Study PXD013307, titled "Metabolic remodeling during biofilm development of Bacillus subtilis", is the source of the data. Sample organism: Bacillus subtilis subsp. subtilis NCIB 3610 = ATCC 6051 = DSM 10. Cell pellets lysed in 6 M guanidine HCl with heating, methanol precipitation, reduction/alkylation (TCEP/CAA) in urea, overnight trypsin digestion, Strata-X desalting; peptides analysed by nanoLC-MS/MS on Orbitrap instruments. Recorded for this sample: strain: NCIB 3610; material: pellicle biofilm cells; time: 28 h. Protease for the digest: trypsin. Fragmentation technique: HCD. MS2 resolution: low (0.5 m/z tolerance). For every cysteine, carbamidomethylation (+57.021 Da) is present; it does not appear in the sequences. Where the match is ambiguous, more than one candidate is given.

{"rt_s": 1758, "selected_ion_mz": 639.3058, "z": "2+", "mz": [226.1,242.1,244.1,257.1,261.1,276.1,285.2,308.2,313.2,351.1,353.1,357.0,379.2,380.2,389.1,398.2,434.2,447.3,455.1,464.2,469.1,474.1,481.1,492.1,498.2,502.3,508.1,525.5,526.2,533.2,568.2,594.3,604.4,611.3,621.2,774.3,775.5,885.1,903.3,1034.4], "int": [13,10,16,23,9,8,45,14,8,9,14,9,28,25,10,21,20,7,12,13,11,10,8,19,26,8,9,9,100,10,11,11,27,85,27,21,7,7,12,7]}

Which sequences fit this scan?
1. ENMEGIAVSAEK (confidence 99%)

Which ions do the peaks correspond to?
y2 (276.1) | y4 (434.2) | y5 (533.2) | y6 (604.4) | y8 (774.3) | y9 (903.3) | y10 (1034.4) | b2 (244.1) | b2-H2O (226.1) | b3-H2O (357.0) | y8 isotope (775.5)

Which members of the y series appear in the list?
y2, y4, y5, y6, y8, y9 and y10.